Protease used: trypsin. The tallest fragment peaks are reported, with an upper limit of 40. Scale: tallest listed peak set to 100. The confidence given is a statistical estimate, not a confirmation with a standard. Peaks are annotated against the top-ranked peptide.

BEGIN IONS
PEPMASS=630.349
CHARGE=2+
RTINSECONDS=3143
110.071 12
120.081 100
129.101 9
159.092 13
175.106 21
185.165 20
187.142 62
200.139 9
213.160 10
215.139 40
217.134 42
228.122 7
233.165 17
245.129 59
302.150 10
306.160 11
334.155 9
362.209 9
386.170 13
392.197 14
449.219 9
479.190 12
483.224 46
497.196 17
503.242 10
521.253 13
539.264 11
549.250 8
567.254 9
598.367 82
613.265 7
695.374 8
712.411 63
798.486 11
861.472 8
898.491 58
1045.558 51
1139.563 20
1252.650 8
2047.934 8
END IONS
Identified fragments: 598.37 (y5) | 712.41 (y6 +N) | 898.49 (y7 +W) | 1045.56 (y8 +F) | 215.14 (b2 +TL) | 362.21 (b3 +F) | 187.14 (a2) | 185.17 (internal-VI-CO) | 213.16 (internal-VI) | 306.16 (internal-FW-CO) | 334.16 (internal-FW) | 120.08 (Imm-F) | 159.09 (Imm-W)
Proposed peptide: TLFWNPVINR, 0.90
Mods: none
Calculated mass: 1258.6822 Da
Share of listed intensity explained: 56%
Precursor neutral mass: 1258.683 Da